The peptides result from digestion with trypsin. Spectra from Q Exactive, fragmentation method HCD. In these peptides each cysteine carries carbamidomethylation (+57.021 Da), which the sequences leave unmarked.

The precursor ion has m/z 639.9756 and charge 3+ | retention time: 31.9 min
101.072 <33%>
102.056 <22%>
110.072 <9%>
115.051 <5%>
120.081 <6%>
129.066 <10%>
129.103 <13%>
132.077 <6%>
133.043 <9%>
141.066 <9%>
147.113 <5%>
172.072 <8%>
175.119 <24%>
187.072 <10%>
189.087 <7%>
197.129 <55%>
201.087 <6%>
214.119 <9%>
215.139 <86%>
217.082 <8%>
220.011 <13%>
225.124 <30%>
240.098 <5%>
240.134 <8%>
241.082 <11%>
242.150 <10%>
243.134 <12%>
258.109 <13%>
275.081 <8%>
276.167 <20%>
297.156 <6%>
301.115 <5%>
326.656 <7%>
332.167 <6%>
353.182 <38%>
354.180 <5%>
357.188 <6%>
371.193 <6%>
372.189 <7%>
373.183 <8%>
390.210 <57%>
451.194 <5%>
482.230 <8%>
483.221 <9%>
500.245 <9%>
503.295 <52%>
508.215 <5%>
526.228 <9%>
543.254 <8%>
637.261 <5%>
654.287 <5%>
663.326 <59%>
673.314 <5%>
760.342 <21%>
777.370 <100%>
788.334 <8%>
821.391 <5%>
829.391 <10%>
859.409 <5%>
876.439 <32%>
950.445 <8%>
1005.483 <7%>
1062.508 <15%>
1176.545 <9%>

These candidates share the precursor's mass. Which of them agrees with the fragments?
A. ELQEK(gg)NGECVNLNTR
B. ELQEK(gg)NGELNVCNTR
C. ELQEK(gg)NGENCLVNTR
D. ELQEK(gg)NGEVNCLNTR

D, peptide ELQEK(gg)NGEVNCLNTR. Matched fragment ions of the b and y series: 11 for A, 10 for B, 10 for C and 13 for D.

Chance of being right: 0.99
Fragment matches: y1 = 175.119; y2 = 276.167; y3 = 390.210; y4 = 503.295; y5 = 663.326; y5^2+ = 332.167; y6 = 777.370; y7 = 876.439; y8 = 1005.483; y9 = 1062.508; y10 = 1176.545; b2 = 243.134; b3 = 371.193; y3-NH3 = 373.183; y6-NH3 = 760.342; y7-NH3 = 859.409; y13-H2O^2+ = 829.391; b2-H2O = 225.124; b3-H2O = 353.182; b4-H2O = 482.230; a1 = 102.056; a2 = 215.139; int NG = 172.072; int GE = 187.072; int VN = 214.119; int QE-H2O = 240.098; int LQ = 242.150; int QE = 258.109; int NC = 275.081; int NGE = 301.115; int EK(gg)-H2O = 354.180; int K(gg)N = 357.188; int EK(gg) = 372.189; int QEK(gg) = 500.245; int EK(gg)NG = 543.254; immonium Q = 101.072; immonium C(cam) = 133.043